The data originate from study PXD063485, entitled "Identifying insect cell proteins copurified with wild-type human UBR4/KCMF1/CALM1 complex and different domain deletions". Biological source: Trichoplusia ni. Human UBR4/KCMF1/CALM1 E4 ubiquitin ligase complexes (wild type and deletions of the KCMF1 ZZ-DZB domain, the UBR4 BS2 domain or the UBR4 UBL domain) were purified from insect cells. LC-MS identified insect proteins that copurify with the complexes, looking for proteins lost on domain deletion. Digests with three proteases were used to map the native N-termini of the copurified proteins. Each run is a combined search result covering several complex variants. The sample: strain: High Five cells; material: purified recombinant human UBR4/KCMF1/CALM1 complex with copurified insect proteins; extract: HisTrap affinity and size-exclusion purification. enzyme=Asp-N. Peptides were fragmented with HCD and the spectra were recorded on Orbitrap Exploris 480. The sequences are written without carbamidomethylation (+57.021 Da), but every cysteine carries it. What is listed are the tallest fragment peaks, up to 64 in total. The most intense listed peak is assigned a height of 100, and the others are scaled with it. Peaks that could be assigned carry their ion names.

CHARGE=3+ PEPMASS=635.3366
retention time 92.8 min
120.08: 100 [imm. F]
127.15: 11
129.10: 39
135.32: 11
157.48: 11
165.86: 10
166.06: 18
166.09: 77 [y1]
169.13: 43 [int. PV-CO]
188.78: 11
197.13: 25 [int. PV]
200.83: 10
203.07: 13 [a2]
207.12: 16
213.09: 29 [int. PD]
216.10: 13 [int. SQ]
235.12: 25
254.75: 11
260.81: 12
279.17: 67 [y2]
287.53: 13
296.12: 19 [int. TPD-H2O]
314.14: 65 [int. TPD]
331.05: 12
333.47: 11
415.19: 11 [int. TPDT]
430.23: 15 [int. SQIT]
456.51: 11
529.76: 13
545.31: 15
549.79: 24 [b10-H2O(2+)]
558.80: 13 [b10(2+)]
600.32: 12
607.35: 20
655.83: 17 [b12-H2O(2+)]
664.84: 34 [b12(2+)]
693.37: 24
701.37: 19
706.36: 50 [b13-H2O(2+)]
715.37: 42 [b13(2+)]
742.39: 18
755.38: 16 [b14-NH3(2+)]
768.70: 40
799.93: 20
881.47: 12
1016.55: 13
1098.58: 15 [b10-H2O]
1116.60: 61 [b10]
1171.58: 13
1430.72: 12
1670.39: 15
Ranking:
#1 DDSKKLSQITPDTPVLF: probable, 90%
Modified residues: none; Chemical formula: C85H138N20O29; Monoisotopic mass: 1902.9939 Da; Matched intensity: 61%; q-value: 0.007; From protein: BRCA2-interacting transcriptional repressor EMSY (LOC113493186, A0A7E5VEX5); Location: 741-757; Taxon: Trichoplusia ni; Observed mass: 1902.988 Da